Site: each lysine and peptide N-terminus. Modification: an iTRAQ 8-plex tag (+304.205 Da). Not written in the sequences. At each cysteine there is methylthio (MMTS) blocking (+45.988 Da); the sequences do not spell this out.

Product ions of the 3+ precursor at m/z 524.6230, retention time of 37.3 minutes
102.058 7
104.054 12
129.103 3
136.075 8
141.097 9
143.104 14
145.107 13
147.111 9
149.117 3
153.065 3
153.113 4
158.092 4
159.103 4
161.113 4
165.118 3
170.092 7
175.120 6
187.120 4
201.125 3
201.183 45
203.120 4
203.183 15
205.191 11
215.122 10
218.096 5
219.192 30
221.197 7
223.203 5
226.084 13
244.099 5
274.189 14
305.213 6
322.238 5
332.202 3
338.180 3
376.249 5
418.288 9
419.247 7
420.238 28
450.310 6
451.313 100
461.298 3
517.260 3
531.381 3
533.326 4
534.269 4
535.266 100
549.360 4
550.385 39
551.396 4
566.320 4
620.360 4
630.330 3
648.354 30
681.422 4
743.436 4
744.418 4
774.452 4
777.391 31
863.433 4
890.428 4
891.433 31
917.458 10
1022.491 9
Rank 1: DDIENMVK (99%)
Modifications: only the fixed ones; Chemical formula: C53[13C]14H114N16[15N]2O22S; Theoretical neutral mass: 1570.8486 Da; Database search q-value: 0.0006; From protein: Stress-70 protein, mitochondrial (HSPA9, P38646); Location: 556-563; Organism: Homo sapiens
Peak labels:
| m/z | ion |
|---|---|
| 104.054 | imm. M |
| 305.213 | cleaved tag |
| 420.238 | b1 |
| 451.313 | y1 |
| 517.260 | b2-18 |
| 535.266 | b2 |
| 550.385 | y2 |
| 620.360 | a3 |
| 648.354 | b3 |
| 681.422 | y3 |
| 777.391 | b4 |
| 863.433 | a5 |
| 891.433 | b5 |

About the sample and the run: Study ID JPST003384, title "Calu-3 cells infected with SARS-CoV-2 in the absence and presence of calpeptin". Organism of origin: Homo sapiens. The sample: strain: Calu-3; material: cells. The proteins underwent trypsin digestion. The experiment used TripleTOF 5600 as its mass spectrometer.